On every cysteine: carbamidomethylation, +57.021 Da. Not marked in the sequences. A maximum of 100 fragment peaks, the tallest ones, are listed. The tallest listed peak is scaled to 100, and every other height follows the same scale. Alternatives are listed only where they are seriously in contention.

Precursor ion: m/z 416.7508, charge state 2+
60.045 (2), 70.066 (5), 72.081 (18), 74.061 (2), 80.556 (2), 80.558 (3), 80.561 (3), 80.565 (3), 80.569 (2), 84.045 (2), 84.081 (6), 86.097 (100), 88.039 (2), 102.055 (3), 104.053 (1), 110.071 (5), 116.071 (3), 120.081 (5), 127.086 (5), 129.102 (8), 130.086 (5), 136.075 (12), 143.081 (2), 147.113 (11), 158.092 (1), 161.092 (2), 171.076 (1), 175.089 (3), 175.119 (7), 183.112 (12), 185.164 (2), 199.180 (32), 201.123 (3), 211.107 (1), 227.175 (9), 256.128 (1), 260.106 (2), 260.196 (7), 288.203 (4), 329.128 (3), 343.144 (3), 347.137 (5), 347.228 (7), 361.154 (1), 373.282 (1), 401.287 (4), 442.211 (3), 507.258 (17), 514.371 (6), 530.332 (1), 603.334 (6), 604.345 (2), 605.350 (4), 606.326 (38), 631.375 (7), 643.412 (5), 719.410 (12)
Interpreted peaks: 60.045 [immonium S], 72.081 [immonium V], 84.081 [immonium K-NH3], 86.097 [immonium L/I], 129.102 [y(1)-H2O], 130.086 [y(1)-NH3], 147.113 [y(1)], 183.112 [internal SL-H2O], 199.180 [a(2)], 201.123 [internal SL], 227.175 [b(2)], 260.106 [internal VC], 260.196 [y(2)], 329.128 [internal VCS-H2O], 343.144 [internal CSL-H2O], 347.137 [internal VCS], 347.228 [y(3)], 361.154 [internal CSL], 507.258 [y(4)], 606.326 [y(5)], 719.410 [y(6)]
Proposed sequence: LLVCSLK
Est. probability: 99%
Elemental formula: C37H69N9O10S; Calculated monoisotopic mass: 831.4888 Da; Error: -2.1 ppm; Bond coverage: 6 of 6; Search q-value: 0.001; Precursor neutral mass: 831.487 Da; Order taken from the database: none

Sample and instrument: Species sampled: Schistosoma mansoni. Protease used: trypsin. MS/MS acquired on Q Exactive HF.